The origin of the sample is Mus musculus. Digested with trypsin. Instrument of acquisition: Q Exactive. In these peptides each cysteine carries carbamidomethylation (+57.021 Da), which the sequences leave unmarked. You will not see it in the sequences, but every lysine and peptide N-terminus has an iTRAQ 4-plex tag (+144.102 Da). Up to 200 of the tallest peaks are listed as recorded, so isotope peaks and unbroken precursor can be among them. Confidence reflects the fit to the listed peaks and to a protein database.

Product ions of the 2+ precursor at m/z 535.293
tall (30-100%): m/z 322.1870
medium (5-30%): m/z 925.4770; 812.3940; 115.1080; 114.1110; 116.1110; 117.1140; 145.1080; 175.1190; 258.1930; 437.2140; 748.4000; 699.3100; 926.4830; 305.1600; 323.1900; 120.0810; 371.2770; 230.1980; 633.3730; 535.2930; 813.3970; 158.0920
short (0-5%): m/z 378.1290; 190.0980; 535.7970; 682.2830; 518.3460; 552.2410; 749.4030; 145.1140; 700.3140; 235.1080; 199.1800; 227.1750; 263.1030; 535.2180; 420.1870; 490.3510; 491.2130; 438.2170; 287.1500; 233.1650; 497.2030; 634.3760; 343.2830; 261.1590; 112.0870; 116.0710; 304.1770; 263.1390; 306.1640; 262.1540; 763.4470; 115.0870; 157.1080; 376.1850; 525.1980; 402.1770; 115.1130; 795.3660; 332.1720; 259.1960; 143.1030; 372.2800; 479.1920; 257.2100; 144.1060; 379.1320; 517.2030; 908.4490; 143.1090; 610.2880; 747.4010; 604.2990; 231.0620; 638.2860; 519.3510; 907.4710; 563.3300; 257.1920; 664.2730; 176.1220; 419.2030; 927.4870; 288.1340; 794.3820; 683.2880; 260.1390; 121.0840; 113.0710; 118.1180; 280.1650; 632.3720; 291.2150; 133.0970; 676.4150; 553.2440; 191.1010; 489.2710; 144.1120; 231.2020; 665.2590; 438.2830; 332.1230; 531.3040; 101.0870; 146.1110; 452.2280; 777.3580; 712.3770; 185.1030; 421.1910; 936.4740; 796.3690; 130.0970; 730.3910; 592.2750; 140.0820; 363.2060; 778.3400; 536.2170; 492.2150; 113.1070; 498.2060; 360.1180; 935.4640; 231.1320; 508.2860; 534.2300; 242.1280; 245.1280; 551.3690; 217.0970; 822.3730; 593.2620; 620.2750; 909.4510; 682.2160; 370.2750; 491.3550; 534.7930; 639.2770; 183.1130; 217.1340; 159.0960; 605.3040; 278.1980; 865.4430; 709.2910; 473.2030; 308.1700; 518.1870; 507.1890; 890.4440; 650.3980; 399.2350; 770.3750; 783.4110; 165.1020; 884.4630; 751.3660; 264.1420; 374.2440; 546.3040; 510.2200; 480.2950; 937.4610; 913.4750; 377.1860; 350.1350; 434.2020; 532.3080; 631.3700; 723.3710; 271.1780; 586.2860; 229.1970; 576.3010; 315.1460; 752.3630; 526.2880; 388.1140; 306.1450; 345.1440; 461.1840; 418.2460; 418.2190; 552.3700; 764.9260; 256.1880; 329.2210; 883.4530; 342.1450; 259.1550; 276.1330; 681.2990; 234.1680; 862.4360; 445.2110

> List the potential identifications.
1. IIFDDFR [high]

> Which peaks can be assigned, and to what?
112.0870 = imm R-NH3, 114.1110 = reporter, 115.1080 = reporter, 115.1130 = reporter, 116.1110 = reporter, 117.1140 = reporter, 118.1180 = reporter iso1, 120.0810 = imm F, 121.0840 = imm F iso1, 145.1080 = whole tag, 146.1110 = whole tag iso1, 157.1080 = y1-H2O, 158.0920 = y1-NH3, 159.0960 = y1-NH3 iso1, 175.1190 = y1, 176.1220 = y1 iso1, 230.1980 = a1, 231.0620 = int DD, 231.2020 = a1 iso1, 233.1650 = int IF-CO, 234.1680 = int IF-CO iso1, 235.1080 = int FD-CO, 258.1930 = b1, 259.1960 = b1 iso1, 261.1590 = int IF, 263.1030 = int FD, 304.1770 = y2-H2O, 305.1600 = y2-NH3, 306.1640 = y2-NH3 iso1, 322.1870 = y2, 323.1900 = y2 iso1, 343.2830 = a2, 371.2770 = b2, 372.2800 = b2 iso1, 376.1850 = int IFD, 377.1860 = int IFD iso1, 378.1290 = int FDD, 379.1320 = int FDD iso1, 419.2030 = y3-H2O, 420.1870 = y3-NH3, 421.1910 = y3-NH3 iso1, 437.2140 = y3, 438.2170 = y3 iso1, 490.3510 = a3, 491.2130 = int IFDD, 491.3550 = a3 iso1, 492.2150 = int IFDD iso1, 518.3460 = b3, 519.3510 = b3 iso1, 525.1980 = int FDDF, 526.2880 = precursor-H2O++, 534.2300 = y4-H2O, 535.2930 = precursor++, 535.7970 = precursor++ iso1, 552.2410 = y4, 553.2440 = y4 iso1, 633.3730 = b4, 634.3760 = b4 iso1, 681.2990 = y5-H2O, 682.2830 = y5-NH3, 683.2880 = y5-NH3 iso1, 699.3100 = y5, 700.3140 = y5 iso1, 730.3910 = b5-H2O, 748.4000 = b5, 749.4030 = b5 iso1, 794.3820 = y6-H2O, 795.3660 = y6-NH3, 796.3690 = y6-NH3 iso1, 812.3940 = y6, 813.3970 = y6 iso1

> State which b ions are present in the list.
b1, b2, b3, b4 and b5.